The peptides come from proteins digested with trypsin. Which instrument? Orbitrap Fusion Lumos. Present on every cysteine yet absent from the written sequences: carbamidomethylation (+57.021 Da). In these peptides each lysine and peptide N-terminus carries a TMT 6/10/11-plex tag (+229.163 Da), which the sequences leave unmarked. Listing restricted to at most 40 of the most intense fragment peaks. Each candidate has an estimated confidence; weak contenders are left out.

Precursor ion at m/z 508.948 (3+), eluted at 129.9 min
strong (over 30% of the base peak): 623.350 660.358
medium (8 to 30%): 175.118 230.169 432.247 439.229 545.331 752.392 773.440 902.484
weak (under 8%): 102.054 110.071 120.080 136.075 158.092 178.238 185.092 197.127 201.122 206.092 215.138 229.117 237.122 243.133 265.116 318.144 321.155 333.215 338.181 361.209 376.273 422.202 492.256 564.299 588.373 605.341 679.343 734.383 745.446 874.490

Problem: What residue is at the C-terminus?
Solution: Residue: arginine (R).

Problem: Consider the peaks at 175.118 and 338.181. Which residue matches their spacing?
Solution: The spacing comes out at 163.063. That corresponds to tyrosine (Y), residue mass 163.063.

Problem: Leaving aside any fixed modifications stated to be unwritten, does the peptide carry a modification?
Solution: None to report.

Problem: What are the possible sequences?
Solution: {"MALDIEIATYR": "confident, 99%"}

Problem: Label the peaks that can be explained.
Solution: b4 at 660.358, y5 at 623.350, b6 at 902.484, b5 at 773.440, y6 at 752.392, y3 at 439.229, b2 at 432.247, b3 at 545.331, intact tag at 230.169, y1 at 175.118, y6-H2O at 734.383, imm. E at 102.054, b1 at 361.209, y2-NH3 at 321.155, y4-H2O at 492.256, internal IE-CO at 215.138, imm. Y at 136.075, y2 at 338.181, internal LD-CO at 201.122, y3-NH3 at 422.202, internal TY-CO at 237.122, a6 at 874.490, a5 at 745.446, y1-NH3 at 158.092, a1 at 333.215, internal IE at 243.133, y5-H2O at 605.341, internal TY at 265.116, internal LD at 229.117

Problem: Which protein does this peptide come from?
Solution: Peripherin (PRPH, A0ABI7ZKE3), residues 438 to 448 (shared; other genes: 1).

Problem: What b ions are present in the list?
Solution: b1, b2, b3, b4, b5 and b6.